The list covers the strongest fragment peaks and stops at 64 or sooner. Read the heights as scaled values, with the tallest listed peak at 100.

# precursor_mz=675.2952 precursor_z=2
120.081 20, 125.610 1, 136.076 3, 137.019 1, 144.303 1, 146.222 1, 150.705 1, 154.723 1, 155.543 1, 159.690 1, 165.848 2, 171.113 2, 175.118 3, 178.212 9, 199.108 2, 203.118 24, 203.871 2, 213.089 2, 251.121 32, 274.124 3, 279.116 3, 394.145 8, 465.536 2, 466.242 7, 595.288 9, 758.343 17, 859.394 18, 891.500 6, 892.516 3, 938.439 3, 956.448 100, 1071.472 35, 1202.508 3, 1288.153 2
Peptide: FMDPTYEYQR (prob. 99%)
Mods: none
Error: +0.0 ppm
Share of listed intensity explained: 81%
Cleavages seen: 8 of 9
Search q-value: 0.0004
Specificity: one end was not made by the enzyme
Order not fixed by the main ion series: Y8-Q9
Peak assignments: 175.118 y(1), 466.242 y(3), 595.288 y(4), 758.343 y(5), 859.394 y(6), 956.448 y(7), 1071.472 y(8), 1202.508 y(9), 279.116 b(2), 394.145 b(3), 938.439 y(7)-H2O, 251.121 a(2), 171.113 int. PT-CO, 199.108 int. PT, 213.089 int. DP, 120.081 F immonium, 136.076 Y immonium

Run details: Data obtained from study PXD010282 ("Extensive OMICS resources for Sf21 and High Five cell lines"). Organisms in this study: Spodoptera frugiperda and Trichoplusia ni. Sample conditions: strain: High Five; material: cells; extract: tryptic peptides, high pH reversed-phase prefractionated; method: MaxQuant Andromeda peak list, HCD FTMS. Proteins were subjected to digestion with trypsin. Where isotope peaks gave a fragment's charge, it was converted to its singly charged m/z.